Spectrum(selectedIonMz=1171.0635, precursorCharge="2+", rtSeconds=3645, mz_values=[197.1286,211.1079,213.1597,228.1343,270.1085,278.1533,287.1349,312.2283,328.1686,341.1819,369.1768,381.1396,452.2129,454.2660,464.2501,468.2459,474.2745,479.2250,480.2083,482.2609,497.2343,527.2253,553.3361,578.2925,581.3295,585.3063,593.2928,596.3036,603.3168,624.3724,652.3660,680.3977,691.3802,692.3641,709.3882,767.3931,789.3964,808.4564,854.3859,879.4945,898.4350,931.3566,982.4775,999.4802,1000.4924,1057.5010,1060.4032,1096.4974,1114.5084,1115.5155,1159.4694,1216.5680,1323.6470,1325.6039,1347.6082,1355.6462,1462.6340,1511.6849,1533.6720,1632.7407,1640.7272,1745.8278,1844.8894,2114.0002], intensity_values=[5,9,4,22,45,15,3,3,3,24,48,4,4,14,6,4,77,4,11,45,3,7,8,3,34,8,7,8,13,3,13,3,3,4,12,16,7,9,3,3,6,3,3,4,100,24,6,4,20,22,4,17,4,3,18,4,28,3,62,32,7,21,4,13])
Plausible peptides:
1) VQPGDVLVADMTDPNWEPVMK, 99%
Molecular formula: C103H161N25O33S2; Cleavages seen: 14 of 20; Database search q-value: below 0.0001; Source protein: Phosphoenolpyruvate synthase (ppsA, Q0KA33); Protein's organism: Cupriavidus necator; Precursor neutral mass: 2340.112 Da
Ion assignments: 278.1533 [y2], 474.2745 [y4], 603.3168 [y5], 789.3964 [y6], 1000.4924 [y8], 1115.5155 [y9], 1216.5680 [y10], 1347.6082 [y11], 1462.6340 [y12], 1533.6720 [y13], 1632.7407 [y14], 1745.8278 [y15], 1844.8894 [y16], 2114.0002 [y19], 1057.5010 [y19++], 228.1343 [b2], 497.2343 [b5], 596.3036 [b6], 709.3882 [b7], 808.4564 [b8], 879.4945 [b9], 585.3063 [y5-H2O], 982.4775 [y8-H2O], 211.1079 [b2-NH3], 479.2250 [b5-H2O], 480.2083 [b5-NH3], 578.2925 [b6-H2O], 691.3802 [b7-H2O], 692.3641 [b7-NH3], 197.1286 [PV internal], 213.1597 [VL internal], 270.1085 [PGD internal], 312.2283 [VLV internal], 328.1686 [PVM internal], 369.1768 [PGDV internal], 482.2609 [PGDVL internal], 527.2253 [PNWE internal], 581.3295 [PGDVLV internal]

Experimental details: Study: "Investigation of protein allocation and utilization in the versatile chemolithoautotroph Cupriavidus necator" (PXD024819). The sample comes from Cupriavidus necator H16. Conditions of this sample: strain: H16 (DSM 428); genome: GCA_000009285.2; material: whole cells; setting: chemostat steady state; medium: minimal medium, ammonium limitation (fructose carbon source); dilution rate: 0.20 per hour. The peptides result from digestion with trypsin. Fragmentation by HCD; spectra measured on Q Exactive HF.